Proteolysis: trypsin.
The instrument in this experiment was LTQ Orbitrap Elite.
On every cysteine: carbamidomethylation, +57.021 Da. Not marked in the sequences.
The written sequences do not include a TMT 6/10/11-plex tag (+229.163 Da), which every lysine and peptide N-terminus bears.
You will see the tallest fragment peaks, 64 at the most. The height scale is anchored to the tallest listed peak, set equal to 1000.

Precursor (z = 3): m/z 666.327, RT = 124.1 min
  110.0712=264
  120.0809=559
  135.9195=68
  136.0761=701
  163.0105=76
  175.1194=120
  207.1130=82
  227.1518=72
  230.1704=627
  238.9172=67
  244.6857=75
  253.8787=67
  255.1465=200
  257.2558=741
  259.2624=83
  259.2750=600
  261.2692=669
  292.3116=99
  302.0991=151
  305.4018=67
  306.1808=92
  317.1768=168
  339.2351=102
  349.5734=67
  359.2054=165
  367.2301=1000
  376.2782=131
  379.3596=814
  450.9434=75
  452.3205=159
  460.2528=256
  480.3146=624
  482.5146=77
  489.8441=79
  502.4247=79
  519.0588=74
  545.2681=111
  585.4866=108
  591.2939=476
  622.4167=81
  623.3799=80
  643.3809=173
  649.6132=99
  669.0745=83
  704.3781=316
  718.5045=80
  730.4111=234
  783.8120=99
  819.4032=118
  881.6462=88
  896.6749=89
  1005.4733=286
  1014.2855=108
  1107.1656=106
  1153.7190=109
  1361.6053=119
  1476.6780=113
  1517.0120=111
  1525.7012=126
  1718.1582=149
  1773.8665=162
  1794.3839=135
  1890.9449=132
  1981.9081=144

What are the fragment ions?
{"b_1": 367.2301, "immonium Y": 136.0761, "cleaved tag": 230.1704, "b_2": 480.3146, "immonium F": 120.0809, "y_5": 591.2939, "y_6": 704.3781, "y_9": 1005.4733, "immonium H": 110.0712, "y_4": 460.2528, "b_4": 730.4111, "y_2-NH3": 255.1465, "b_3": 643.3809, "y_3": 359.2054, "a_2": 452.3205, "internal DGE": 302.0991, "y_1": 175.1194, "y_7": 819.4032, "a_1": 339.2351}

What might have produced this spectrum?
HIYSFDGEDIMTSPR [near certain, 99%]

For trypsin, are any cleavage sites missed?
None.

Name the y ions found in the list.
y1, y3, y4, y5, y6, y7 and y9.

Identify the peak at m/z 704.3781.
m/z 704.3781 = y_6; the last 6 residues (IMTSPR), charge 1+.